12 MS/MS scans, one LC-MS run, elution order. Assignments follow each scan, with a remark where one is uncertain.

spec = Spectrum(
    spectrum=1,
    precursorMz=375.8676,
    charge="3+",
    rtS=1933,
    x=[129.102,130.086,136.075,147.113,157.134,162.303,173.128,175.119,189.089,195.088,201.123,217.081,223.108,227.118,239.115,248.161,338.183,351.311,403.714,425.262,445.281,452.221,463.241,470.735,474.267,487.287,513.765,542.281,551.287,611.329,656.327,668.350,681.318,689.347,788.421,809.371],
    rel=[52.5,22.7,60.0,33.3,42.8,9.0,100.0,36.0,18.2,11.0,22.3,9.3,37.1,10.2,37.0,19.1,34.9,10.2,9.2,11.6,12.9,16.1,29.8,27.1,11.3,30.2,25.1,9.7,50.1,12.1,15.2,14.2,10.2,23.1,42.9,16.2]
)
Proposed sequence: VTHVEDLNAK - 99%
Modifications: none
Mass error: -1.4 ppm
Backbone bonds with an ion: 6 of 9
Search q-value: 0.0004
Residues the ladder does not order: E5-D6, L7-A9
Identified fragments: {"y1-H2O": 129.102, "y1-NH3": 130.086, "y1": 147.113, "a2": 173.128, "b2": 201.123, "b3": 338.183, "y4": 445.281, "y8^2+": 463.241, "y9^2+": 513.765, "b6": 681.318, "y6": 689.347, "y7": 788.421}

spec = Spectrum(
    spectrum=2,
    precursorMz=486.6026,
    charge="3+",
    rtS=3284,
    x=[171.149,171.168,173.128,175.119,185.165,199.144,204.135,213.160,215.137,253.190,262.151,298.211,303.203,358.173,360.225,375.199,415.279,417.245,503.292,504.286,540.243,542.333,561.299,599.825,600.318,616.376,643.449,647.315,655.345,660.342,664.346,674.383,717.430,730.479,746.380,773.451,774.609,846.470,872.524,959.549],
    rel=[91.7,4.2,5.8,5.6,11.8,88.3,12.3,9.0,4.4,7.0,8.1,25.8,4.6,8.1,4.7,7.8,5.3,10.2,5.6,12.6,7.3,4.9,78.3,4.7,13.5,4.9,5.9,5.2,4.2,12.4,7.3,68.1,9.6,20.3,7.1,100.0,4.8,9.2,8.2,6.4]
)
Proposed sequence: LQQEIETLKAER - 90%
Modifications: none
Mass error: -1.8 ppm
Backbone bonds with an ion: 7 of 11
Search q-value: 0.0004
Residues the ladder does not order: L1-E4, A10-E11
Identified fragments: {"y1": 175.119, "y3-NH3": 358.173, "y3": 375.199, "y4": 503.292, "y10-H2O^2+": 599.825, "y10-NH3^2+": 600.318, "y5": 616.376, "y11-NH3^2+": 664.346, "y6": 717.430, "y7": 846.470, "y8": 959.549}
Apparently also in the isolation window: VVVLGSGGVGK, 2+, precursor 486.30. Ions: b2 199.144, y2 204.135, b3 298.211, y3 303.203, y4 360.225, y5 417.245, y7 561.299, y8 674.383, y9 773.451, y10 872.524

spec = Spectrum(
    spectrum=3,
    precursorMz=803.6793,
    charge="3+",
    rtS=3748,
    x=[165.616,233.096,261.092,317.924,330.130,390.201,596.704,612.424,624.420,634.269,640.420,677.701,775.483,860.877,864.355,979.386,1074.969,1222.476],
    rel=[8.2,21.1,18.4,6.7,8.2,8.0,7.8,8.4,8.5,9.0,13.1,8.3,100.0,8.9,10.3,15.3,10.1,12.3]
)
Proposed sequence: MEAEEVKEQINEDTEEDGGEK - 90%
Modifications: none
Mass error: -0.5 ppm
Backbone bonds with an ion: 7 of 20
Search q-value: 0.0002
Residues the ladder does not order: M1-E2, A3-V6, K7-I10, N11-E12, T14-E15, E16-D17, G18-K21
Identified fragments: {"a2": 233.096, "b2": 261.092, "internal-EAE": 330.130, "y4": 390.201, "y6": 634.269, "y15^2+": 860.877, "y8": 864.355, "y9": 979.386, "y19^2+": 1074.969, "y11": 1222.476}

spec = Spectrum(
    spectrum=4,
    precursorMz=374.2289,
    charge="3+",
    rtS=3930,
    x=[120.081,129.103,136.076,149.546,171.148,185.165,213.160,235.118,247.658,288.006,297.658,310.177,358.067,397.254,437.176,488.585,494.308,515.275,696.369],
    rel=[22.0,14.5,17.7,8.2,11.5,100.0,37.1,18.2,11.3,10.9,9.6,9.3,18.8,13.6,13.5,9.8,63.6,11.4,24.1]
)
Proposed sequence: LVVISDPHIK - 90%
Modifications: none
Mass error: -0.3 ppm
Backbone bonds with an ion: 4 of 9
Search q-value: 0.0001
Residues the ladder does not order: L1-V2, V3-I4, S5-D6, H8-K10
Identified fragments: {"y1-H2O": 129.103, "a2": 185.165, "b2": 213.160, "internal-PH": 235.118, "y4^2+": 247.658, "y3": 397.254, "internal-SDPH": 437.176, "y4": 494.308, "y6": 696.369}

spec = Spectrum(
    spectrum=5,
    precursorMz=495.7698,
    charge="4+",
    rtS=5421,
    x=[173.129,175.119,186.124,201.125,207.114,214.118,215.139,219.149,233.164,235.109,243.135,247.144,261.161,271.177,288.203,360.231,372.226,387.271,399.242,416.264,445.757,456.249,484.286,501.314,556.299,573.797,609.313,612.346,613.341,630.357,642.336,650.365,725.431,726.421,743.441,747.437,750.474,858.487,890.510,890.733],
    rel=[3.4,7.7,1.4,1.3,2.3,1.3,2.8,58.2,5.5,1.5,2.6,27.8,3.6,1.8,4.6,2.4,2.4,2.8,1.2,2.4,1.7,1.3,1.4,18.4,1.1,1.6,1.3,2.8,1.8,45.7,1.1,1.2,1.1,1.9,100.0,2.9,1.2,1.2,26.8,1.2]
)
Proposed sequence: ETIKVPDHPEALSFQIR - 90%
Modifications: none
Mass error: +1.2 ppm
Backbone bonds with an ion: 6 of 16
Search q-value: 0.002
Residues the ladder does not order: E1-E10, S13-F14
Identified fragments: {"y1": 175.119, "y2-NH3": 271.177, "y2": 288.203, "y3-NH3": 399.242, "y3": 416.264, "b10^2+": 573.797, "b11^2+": 609.313, "y5": 650.365}
Apparently also in the isolation window: VFLENVIR, 2+, precursor 495.29. Ions: b2 247.144, b3 360.231, y3 387.271, y4 501.314, y5 630.357, y6 743.441, y7 890.510

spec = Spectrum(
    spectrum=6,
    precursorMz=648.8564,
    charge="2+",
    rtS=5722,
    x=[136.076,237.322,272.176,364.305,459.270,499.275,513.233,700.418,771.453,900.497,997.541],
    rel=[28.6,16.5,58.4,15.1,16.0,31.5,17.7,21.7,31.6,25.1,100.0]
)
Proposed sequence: WIPEAQILGGGR - 90%
Modifications: none
Mass error: -0.3 ppm
Backbone bonds with an ion: 5 of 11
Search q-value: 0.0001
Residues the ladder does not order: W1-I2, Q6-I7, L8-R12
Identified fragments: {"a2": 272.176, "y5": 459.270, "y10^2+": 499.275, "y7": 700.418, "y8": 771.453, "y9": 900.497, "y10": 997.541}

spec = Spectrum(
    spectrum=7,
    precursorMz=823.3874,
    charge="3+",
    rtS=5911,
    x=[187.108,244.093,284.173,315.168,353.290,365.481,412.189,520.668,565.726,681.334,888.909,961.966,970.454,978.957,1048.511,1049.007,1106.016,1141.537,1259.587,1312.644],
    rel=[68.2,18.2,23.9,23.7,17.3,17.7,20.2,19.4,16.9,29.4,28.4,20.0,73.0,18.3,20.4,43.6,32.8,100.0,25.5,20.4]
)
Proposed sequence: SVADGVYETSFFVNRDYSFHK - 90%
Modifications: none
Mass error: -1.6 ppm
Backbone bonds with an ion: 8 of 20
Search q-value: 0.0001
Residues the ladder does not order: S1-V2, G5-V6, E8-F11, F12-D16, Y17-F19, H20-K21
Identified fragments: {"b2": 187.108, "internal-ADG": 244.093, "y2": 284.173, "b5-H2O": 412.189, "y5": 681.334, "y14^2+": 888.909, "y15^2+": 970.454, "y17^2+": 1048.511, "y17^2+ iso1": 1049.007, "y18^2+": 1106.016, "y19^2+": 1141.537, "y10": 1312.644}

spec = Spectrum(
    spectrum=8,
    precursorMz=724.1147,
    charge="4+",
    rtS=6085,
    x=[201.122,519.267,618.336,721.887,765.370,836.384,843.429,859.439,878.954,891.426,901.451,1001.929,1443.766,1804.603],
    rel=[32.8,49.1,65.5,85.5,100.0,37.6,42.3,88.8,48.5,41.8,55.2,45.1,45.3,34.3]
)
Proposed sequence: NHPAVVM[Oxidation]WSVANEPSSALKPAAYYFK - 90%
Modifications: oxidation on M7
Mass error: +1.0 ppm
Backbone bonds with an ion: 7 of 25
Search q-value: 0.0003
Residues the ladder does not order: N1-V5, W8-V10, N12-E13, P14-K19, P20-K26
Identified fragments: {"b5": 519.267, "b6": 618.336, "y13^2+": 721.887, "b7": 765.370, "y15^2+": 843.429, "y7": 859.439, "y16^2+": 878.954}

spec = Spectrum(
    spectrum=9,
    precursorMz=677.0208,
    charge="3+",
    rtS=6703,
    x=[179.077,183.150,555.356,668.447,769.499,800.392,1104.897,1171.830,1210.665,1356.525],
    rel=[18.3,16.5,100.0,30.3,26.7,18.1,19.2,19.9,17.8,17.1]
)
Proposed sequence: VTTTESVTDYYTLPIGIR - 60%
Identified fragments: {"y5": 555.356, "y6": 668.447, "y7": 769.499, "y10": 1210.665}

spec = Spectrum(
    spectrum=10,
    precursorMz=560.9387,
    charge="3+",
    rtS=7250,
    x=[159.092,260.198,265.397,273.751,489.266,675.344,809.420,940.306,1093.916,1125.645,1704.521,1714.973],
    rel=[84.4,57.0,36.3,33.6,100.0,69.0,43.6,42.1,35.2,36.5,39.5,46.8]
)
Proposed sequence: QDWLQTSFWGGDLK - 60%
Identified fragments: {"W immonium": 159.092, "y2": 260.198, "y5": 489.266, "y6": 675.344}

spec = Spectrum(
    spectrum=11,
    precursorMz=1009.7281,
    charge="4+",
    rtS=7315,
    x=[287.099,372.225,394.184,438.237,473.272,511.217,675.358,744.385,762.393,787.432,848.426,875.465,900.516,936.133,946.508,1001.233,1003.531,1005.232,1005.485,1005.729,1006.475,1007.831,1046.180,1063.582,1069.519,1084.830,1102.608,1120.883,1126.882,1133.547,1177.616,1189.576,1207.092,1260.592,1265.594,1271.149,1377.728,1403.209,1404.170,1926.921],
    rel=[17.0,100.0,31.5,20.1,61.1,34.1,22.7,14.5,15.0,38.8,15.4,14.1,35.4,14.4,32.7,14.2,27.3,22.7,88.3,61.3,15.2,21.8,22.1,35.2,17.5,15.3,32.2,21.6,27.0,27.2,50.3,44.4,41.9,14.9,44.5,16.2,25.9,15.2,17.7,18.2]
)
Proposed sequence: QIGGDGMQDITDTYKFQEGQEEERLALETALMYGAK - 60%
Identified fragments: {"internal-GGDG": 287.099, "y4": 438.237, "b6-NH3": 511.217, "parent-H2O^4+": 1005.232, "parent-NH3^4+": 1005.485, "parent-NH3^4+ iso1": 1005.729, "y26^3+": 1007.831, "y19^2+": 1069.519, "y20^2+": 1133.547, "y21^2+": 1207.092, "y34^3+": 1265.594, "y22^2+": 1271.149, "y24^2+": 1403.209}

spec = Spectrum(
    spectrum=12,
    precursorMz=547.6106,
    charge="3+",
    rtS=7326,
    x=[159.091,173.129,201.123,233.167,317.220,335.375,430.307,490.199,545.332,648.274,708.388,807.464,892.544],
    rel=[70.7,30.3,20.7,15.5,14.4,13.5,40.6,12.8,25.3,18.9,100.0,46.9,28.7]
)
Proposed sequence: TSGSSLDWVYDLGIK - 90%
Modifications: none
Mass error: +0.4 ppm
Backbone bonds with an ion: 6 of 14
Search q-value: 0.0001
Residues the ladder does not order: T1-D7, G13-K15
Identified fragments: {"W immonium": 159.091, "internal-SL-CO": 173.129, "internal-SL": 201.123, "y3": 317.220, "y4": 430.307, "y5": 545.332, "b7": 648.274, "y6": 708.388, "y7": 807.464}

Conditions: The origin of the sample is Mus musculus. Proteolytic enzyme: trypsin. These are HCD spectra acquired on Orbitrap Exploris 480.